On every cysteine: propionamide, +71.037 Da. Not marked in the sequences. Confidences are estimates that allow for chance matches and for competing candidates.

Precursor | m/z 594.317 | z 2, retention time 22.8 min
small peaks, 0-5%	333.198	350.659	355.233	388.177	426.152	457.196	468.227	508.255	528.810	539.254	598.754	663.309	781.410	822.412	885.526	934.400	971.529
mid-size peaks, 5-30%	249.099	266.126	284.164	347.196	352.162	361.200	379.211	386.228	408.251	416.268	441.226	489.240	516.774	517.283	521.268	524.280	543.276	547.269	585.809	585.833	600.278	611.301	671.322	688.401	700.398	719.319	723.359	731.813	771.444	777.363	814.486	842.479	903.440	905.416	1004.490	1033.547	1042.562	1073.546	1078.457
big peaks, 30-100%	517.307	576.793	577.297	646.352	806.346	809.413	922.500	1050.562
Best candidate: HQLYETIQR
Estimated confidence: confident, 99%
Chemical formula: C52H82N16O16; Matched intensity: 46%; Bonds covered: 6 of 8; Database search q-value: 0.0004; From protein: Dynactin subunit 2 (DCTN2, Q13561); Species: Homo sapiens; Measured neutral mass: 1186.619 Da
Peak assignments:
* 416.27 = y3
* 517.31 = y4
* 646.35 = y5
* 809.41 = y6
* 922.50 = y7
* 1050.56 = y8
* 266.13 = b2
* 379.21 = b3
* 671.32 = b5
* 1033.55 = y8-NH3
* 516.77 = y8-H2O^2
* 249.10 = b2-NH3
* 361.20 = b3-H2O
* 585.81 = parent-NH3^2

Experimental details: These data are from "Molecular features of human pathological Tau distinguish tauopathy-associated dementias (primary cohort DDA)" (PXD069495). Derived from Homo sapiens. Experimental condition: material: cerebral cortex; clinical group: Alzheimer disease; extract: sarkosyl-insoluble fraction. Proteolytic enzyme: trypsin. Tandem mass spectra were obtained on timsTOF Pro.